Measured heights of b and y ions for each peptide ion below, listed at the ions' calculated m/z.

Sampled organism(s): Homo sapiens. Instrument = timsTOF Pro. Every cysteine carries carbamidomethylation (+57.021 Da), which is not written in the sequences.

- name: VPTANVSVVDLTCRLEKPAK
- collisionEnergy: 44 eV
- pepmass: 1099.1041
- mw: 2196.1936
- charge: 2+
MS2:
315.203 <29> [y3]
443.298 <69> [y4]
483.256 <47> [b5]
582.325 <39> [b6]
1001.556 <100> [y8]
//

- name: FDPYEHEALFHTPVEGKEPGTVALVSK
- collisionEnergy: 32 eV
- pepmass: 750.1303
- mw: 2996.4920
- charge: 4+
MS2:
234.145 <38> [y2]
263.103 <39> [b2]
436.266 <53> [y9^2+]
446.297 <21> [y4]
500.787 <100> [y10^2+]
517.334 <63> [y5]
523.219 <47> [b4]
593.346 <11> [y12^2+]
616.403 <39> [y6]
652.261 <9> [b5]
693.809 <61> [b11^2+]
744.333 <69> [b12^2+]
755.927 <49> [y15^2+]
774.472 <66> [y8]
789.320 <30> [b6]
806.451 <73> [y16^2+]
871.525 <43> [y9]
906.915 <49> [b15^2+]
989.400 <18> [b8]
1000.567 <63> [y10]
1063.995 <52> [b18^2+]
1102.484 <48> [b9]
1185.684 <47> [y12]
1249.552 <60> [b10]
1510.848 <21> [y15]
//

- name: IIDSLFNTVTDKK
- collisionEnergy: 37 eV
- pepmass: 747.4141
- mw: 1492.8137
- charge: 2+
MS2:
342.202 <83> [b3]
390.235 <52> [y3]
429.234 <49> [b4]
491.282 <100> [y4]
542.318 <31> [b5]
689.387 <23> [b6]
691.398 <23> [y6]
805.441 <67> [y7]
904.477 <24> [b8]
952.510 <63> [y8]
1065.594 <76> [y9]
1152.626 <66> [y10]
1219.620 <11> [b11]
1267.653 <81> [y11]
1380.737 <22> [y12]
//

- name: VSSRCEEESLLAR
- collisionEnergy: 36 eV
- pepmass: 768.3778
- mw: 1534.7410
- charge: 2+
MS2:
590.271 <100> [b5]
688.399 <92> [y6]
817.441 <63> [y7]
946.484 <90> [y8]
1262.616 <18> [y10]
//

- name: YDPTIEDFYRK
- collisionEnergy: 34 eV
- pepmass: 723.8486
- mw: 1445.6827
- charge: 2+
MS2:
279.098 <100> [b2]
477.198 <56> [b4]
590.282 <34> [b5]
613.346 <85> [y4]
719.325 <91> [b6]
728.373 <50> [y5]
857.415 <82> [y6]
970.499 <97> [y7]
1071.547 <29> [y8]
1168.600 <40> [y9]
1283.627 <16> [y10]
1300.584 <37> [b10]
//

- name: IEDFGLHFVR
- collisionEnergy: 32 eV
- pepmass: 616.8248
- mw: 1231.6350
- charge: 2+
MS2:
274.187 <68> [y2]
358.161 <47> [b3]
421.256 <100> [y3]
558.315 <60> [y4]
562.251 <66> [b5]
671.399 <72> [y5]
728.420 <50> [y6]
875.489 <40> [y7]
959.462 <10> [b8]
990.516 <28> [y8]
1119.558 <29> [y9]
//

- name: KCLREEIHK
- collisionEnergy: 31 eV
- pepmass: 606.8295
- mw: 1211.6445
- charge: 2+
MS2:
397.256 <55> [y3]
402.217 <75> [b3]
687.361 <43> [b5]
816.403 <100> [b6]
929.487 <80> [b7]
1084.557 <81> [y8]
//

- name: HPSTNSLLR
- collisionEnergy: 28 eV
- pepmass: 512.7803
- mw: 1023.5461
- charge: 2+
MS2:
235.119 <73> [b2]
401.287 <53> [y3]
488.319 <29> [y4]
602.362 <63> [y5]
624.274 <10> [b6]
703.410 <57> [y6]
737.358 <53> [b7]
790.442 <100> [y7]
887.495 <40> [y8]
//

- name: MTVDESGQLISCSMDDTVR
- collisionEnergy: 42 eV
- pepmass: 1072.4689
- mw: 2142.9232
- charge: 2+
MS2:
375.235 <80> [y3]
447.191 <58> [b4]
490.262 <19> [y4]
576.233 <40> [b5]
605.289 <64> [y5]
663.265 <57> [b6]
736.329 <27> [y6]
823.361 <77> [y7]
848.345 <11> [b8]
961.430 <100> [b9]
983.392 <53> [y8]
1070.424 <98> [y9]
1074.514 <66> [b10]
1161.546 <46> [b11]
1183.508 <69> [y10]
1296.592 <86> [y11]
1321.576 <29> [b12]
1424.651 <71> [y12]
1481.672 <42> [y13]
1568.704 <57> [y14]
1697.747 <43> [y15]
//

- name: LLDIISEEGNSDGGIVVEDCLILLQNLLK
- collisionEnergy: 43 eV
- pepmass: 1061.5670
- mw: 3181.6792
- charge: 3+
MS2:
342.202 <70> [b3]
455.286 <96> [b4]
487.324 <32> [y4]
568.370 <100> [b5]
614.378 <54> [y10^2+]
615.382 <48> [y5]
728.466 <58> [y6]
784.445 <48> [b7]
785.947 <16> [y13^2+]
841.551 <65> [y7]
913.488 <59> [b8]
954.635 <13> [y8]
970.509 <13> [b9]
1084.552 <28> [b10]
1227.749 <26> [y10]
1308.165 <61> [y24^2+]
1342.776 <58> [y11]
1400.654 <13> [b14]
1513.738 <13> [b15]
1570.887 <29> [y13]
1612.806 <16> [b16]
1669.956 <71> [y14]
//